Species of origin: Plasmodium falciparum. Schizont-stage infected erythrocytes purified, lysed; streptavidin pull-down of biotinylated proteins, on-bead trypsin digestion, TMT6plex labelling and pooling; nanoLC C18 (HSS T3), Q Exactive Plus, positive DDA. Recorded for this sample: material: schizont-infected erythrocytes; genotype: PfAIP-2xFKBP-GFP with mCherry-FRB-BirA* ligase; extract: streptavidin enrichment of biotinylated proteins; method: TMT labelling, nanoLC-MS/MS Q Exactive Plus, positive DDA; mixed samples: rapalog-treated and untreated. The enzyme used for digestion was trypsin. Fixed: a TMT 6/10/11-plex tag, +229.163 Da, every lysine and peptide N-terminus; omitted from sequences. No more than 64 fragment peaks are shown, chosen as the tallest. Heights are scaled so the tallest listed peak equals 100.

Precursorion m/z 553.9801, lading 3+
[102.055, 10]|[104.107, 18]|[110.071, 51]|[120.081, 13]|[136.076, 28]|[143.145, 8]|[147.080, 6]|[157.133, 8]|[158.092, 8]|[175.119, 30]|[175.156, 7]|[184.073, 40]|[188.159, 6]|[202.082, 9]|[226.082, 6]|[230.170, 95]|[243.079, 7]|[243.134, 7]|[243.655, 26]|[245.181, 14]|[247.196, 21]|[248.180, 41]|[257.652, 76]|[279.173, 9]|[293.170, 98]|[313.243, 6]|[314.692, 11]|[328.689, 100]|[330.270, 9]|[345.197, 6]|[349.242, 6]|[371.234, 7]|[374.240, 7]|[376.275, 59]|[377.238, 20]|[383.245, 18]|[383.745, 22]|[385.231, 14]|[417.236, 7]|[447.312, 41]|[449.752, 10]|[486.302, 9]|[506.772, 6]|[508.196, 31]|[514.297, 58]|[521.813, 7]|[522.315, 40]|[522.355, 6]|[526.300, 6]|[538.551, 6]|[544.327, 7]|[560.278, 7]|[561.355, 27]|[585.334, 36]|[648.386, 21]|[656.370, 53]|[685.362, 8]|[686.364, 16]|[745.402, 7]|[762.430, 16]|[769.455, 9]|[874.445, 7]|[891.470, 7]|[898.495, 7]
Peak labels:
376.275: y1
447.312: y2
561.355: y3
648.386: y4
762.430: y5
891.470: y6
377.238: b1
514.297: b2
257.652: b2++
585.334: b3
293.170: b3++
656.370: b4
328.689: b4++
769.455: b5
385.231: b5++
898.495: b6
449.752: b6++
506.772: b7++
544.327: y3-NH3
745.402: y5-NH3
874.445: y6-NH3
349.242: a1
486.302: a2
184.073: internal NS-H2O
202.082: internal NS
243.134: internal LE
102.055: immonium E
110.071: immonium H
120.081: immonium F
230.170: cleaved tag
Top candidate: FHAALENSNAK - secure
Calculated mass: 1658.9146 Da; Precursor mass error: +2.3 ppm; Bond coverage: 10 of 10; From protein: Guanylate cyclase alpha (GCalpha, Q8IHY1); Protein positions: 1930-1940; Protein's organism: Plasmodium falciparum; Peptide ends: one end was not made by the enzyme; Residues the ladder does not order: none